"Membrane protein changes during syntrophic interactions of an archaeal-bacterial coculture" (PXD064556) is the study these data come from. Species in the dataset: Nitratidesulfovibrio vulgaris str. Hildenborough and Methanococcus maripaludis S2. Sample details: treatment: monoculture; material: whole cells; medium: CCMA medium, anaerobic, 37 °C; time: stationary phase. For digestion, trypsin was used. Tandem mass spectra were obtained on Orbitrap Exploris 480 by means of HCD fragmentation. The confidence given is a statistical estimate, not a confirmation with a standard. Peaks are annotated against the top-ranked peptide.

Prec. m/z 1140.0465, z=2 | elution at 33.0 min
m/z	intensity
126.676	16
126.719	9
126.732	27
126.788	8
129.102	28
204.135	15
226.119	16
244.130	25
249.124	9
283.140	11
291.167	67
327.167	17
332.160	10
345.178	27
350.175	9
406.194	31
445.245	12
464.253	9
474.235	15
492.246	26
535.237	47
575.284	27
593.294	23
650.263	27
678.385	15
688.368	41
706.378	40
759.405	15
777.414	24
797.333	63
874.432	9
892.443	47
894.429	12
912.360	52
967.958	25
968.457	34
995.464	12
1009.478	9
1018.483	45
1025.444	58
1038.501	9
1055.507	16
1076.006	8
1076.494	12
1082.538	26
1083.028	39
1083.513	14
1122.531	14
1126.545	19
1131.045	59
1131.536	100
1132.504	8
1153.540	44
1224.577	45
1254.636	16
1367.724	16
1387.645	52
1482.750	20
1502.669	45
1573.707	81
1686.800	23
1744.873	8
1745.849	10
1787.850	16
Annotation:
| m/z | ion |
|---|---|
| 1131.536 | precursor-17(2+) |
| 1573.707 | y14 |
| 291.167 | y3 |
| 797.333 | y7 |
| 1131.045 | precursor-18(2+) |
| 1025.444 | y9 |
| 1387.645 | y12 |
| 912.360 | y8 |
| 535.237 | y5 |
| 892.443 | b8 |
| 1224.577 | y11 |
| 1018.483 | y18(2+) |
| 1502.669 | y13 |
| 1153.540 | y10 |
| 688.368 | b6-18 |
| 706.378 | b6 |
| 968.457 | y17(2+)+i |
| 406.194 | y4 |
| 129.102 | y1-18 |
| 345.178 | b3 |
| 650.263 | y6 |
| 575.284 | b5-18 |
| 1082.538 | y19(2+) |
| 492.246 | b4 |
| 244.130 | b2 |
| 967.958 | y17(2+) |
| 777.414 | b7 |
| 1686.800 | y15 |
| 593.294 | b5 |
| 1482.750 | b13 |
| 1126.545 | b10 |
| 327.167 | b3-18 |
| 1787.850 | y16 |
| 1254.636 | b11 |
| 226.119 | b2-18 |
| 1055.507 | b9 |
| 1367.724 | b12 |
| 204.135 | y2 |
| 474.235 | b4-18 |
| 759.405 | b7-18 |
| 678.385 | a6 |
| 894.429 | y16(2+) |
| 332.160 | int TFT-18 |
| 464.253 | a4 |
| 350.175 | int TFT |
| 1009.478 | y18-18(2+) |
| 874.432 | b8-18 |
| 249.124 | int TF |
Proposed sequence: DKTFTIADYAKLDFDEDSGK - 99%
Theoretical neutral mass: 2278.0641 Da
Intensity explained: 87%
Backbone bonds with an ion: 18 of 19
Source protein: S-layer protein (slp, Q6M088)
Residues: 428-447
Observed mass: 2278.078 Da
Stretches of unproven order: G19-K20